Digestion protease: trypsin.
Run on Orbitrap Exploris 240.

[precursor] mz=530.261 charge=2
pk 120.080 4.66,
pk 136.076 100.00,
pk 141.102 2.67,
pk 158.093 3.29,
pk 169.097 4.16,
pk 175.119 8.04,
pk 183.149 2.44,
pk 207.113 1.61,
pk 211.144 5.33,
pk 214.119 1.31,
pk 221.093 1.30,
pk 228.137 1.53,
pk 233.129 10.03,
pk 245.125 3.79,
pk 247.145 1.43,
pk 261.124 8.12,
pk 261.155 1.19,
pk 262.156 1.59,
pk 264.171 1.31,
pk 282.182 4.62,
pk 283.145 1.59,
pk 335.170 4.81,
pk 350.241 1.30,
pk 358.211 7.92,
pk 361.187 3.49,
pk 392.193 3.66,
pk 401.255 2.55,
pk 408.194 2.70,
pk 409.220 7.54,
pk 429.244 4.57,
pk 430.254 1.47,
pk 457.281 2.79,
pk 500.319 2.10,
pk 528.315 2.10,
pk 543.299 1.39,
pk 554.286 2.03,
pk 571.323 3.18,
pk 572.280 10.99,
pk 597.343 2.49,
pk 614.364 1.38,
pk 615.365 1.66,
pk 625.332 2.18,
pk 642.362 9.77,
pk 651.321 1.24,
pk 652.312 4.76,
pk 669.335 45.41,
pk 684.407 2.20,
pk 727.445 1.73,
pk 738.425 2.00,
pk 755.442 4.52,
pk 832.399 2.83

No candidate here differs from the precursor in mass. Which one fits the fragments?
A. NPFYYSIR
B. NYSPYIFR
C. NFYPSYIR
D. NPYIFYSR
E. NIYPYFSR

NIYPYFSR, candidate E.

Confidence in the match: fairly high
Marked peaks:
175.119 y(1)
262.156 y(2)
409.220 y(3)
572.280 y(4)
669.335 y(5)
335.170 y(5)^2+
832.399 y(6)
228.137 b(2)
651.321 b(5)
158.093 y(1)-17
245.125 y(2)-17
392.193 y(3)-17
652.312 y(5)-17
408.194 y(6)-17^2+
233.129 internal-YP-28
261.124 internal-YP
120.080 immonium F
136.076 immonium Y